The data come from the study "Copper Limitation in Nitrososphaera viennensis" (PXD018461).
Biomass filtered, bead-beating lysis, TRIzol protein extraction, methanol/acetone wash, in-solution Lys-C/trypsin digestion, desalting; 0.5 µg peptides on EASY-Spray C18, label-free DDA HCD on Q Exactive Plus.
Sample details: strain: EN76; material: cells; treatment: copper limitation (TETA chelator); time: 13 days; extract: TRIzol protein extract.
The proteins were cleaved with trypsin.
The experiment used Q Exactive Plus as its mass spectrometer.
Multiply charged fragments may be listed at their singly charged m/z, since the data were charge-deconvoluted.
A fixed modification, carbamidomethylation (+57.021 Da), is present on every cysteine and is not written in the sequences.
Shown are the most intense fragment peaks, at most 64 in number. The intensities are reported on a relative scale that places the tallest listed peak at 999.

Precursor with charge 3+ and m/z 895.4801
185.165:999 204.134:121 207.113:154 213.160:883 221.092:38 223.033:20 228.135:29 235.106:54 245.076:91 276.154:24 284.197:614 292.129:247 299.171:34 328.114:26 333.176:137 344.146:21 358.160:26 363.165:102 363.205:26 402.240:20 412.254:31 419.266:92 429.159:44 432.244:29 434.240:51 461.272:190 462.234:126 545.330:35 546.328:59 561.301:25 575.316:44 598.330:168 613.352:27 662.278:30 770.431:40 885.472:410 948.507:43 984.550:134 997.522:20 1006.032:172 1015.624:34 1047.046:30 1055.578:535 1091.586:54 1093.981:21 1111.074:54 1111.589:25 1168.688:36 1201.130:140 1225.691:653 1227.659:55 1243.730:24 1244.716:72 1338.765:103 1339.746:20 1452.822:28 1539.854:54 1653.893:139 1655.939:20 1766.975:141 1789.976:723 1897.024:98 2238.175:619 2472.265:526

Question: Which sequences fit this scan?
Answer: IVAYGAVDELNSNIGLAVSSLHGKEK
Confidence: 0.99
Close rivals: none in contention

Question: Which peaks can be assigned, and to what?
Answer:
- 276.154: y2
- 461.272: y4
- 598.330: y5
- 885.472: y8
- 984.550: y9
- 1055.578: y10
- 1168.688: y11
- 1225.691: y12
- 613.352: y12^2
- 1338.765: y13
- 1452.822: y14
- 1539.854: y15
- 770.431: y15^2
- 1653.893: y16
- 1766.975: y17
- 948.507: y18^2
- 1006.032: y19^2
- 2238.175: y22
- 1201.130: y23^2
- 2472.265: y24
- 213.160: b2
- 284.197: b3
- 575.316: b6
- 434.240: y8-18^2
- 997.522: y19-17^2
- 1047.046: y20-17^2
- 1111.074: y22-17^2
- 1227.659: y24-18^2
- 185.165: a2
- 207.113: internal AY-28
- 221.092: internal YG
- 228.135: internal LN
- 235.106: internal AY
- 245.076: internal DE
- 292.129: internal AYG
- 344.146: internal VDE
- 358.160: internal DEL
- 363.165: internal AYGA